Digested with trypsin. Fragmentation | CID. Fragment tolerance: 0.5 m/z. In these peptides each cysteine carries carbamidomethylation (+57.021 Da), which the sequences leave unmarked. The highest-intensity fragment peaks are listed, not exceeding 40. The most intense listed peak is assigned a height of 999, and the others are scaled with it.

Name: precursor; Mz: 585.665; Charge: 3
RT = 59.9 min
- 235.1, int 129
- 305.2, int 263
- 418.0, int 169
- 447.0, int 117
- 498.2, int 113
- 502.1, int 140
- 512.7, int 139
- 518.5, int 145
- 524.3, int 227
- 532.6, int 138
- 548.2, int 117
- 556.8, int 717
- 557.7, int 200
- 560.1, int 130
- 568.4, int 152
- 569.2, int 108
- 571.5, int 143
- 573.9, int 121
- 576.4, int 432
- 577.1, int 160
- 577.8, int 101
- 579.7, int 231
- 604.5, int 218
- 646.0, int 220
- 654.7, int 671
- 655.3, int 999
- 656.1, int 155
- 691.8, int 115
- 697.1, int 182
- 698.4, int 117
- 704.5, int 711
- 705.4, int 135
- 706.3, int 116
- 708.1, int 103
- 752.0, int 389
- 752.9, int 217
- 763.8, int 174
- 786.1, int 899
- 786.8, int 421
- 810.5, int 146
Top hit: SPYVTALNVLQAHTLK
Assignment confidence: 0.99
PTMs: none; Molecular formula: C80H131N21O23; Calculated mass: 1753.9727 Da; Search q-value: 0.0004
Peak labels: y12^2 at 655.3; y14^2 at 786.1; y15^3 at 556.8; y13^2 at 704.5; prec-18^3 at 579.7; y11^2 at 604.5; y7 at 810.5; y9^2 at 512.7; b5 at 548.2; y4 at 498.2